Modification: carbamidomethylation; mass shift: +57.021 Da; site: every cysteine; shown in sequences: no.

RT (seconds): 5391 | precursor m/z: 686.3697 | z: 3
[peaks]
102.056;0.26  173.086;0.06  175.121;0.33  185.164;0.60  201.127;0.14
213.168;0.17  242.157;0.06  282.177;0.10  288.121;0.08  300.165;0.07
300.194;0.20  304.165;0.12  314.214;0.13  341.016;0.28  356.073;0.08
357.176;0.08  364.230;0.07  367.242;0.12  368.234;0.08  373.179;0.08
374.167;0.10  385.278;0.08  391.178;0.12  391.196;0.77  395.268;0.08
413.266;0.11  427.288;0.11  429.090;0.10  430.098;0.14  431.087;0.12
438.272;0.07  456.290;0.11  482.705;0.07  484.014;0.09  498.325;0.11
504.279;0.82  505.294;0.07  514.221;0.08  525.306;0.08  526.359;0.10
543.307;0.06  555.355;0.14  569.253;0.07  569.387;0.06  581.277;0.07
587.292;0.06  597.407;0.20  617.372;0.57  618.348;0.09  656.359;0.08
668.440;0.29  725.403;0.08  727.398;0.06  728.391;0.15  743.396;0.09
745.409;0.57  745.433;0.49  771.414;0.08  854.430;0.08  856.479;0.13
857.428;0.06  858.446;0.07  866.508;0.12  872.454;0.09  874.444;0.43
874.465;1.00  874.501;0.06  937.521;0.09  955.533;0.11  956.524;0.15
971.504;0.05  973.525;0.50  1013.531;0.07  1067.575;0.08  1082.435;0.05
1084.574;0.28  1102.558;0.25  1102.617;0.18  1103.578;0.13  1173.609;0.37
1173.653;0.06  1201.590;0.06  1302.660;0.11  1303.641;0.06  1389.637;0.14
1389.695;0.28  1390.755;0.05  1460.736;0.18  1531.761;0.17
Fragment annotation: Imm-E at 102.06 | y1 at 175.12 | a2 at 185.16 | b3-18 at 282.18 | ASE internal at 288.12 | b3 at 300.19 | y2 at 304.17 | VEQ internal at 357.18 | y3-18 at 373.18 | y3-17 at 374.17 | y3 at 391.20 | b4-18 at 395.27 | y4 at 504.28 | b5 at 526.36 | b6 at 597.41 | y5 at 617.37 | b7 at 668.44 | y6-18 at 727.40 | y6-17 at 728.39 | y6 at 745.41 | y7-17 at 857.43 | b9-18 at 866.51 | y7 at 874.47 | b10-18 at 937.52 | b10 at 955.53 | y8 at 973.53 | b11 at 1084.57 | y9 at 1102.56 | y10 at 1173.61 | y11 at 1302.66 | y12 at 1389.70 | y13 at 1460.74 | y14 at 1531.76
Peptide matches:
1. IVSLLAASEAEVEQLLSER (confidence 99%)
PTMs: none | Elemental formula: C89H153N23O32 | Intensity explained: 60% | Bond coverage: 15 of 18 | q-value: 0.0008 | Observed mass: 2056.087 Da | Order not fixed by the main ion series: I1-S3

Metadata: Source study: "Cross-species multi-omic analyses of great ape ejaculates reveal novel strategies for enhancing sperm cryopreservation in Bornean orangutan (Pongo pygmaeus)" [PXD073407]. Organisms in this study: Pan troglodytes and Pongo pygmaeus. Conditions of this sample: material: seminal plasma. Enzyme used for proteolysis: trypsin. MS/MS acquired on Orbitrap Fusion.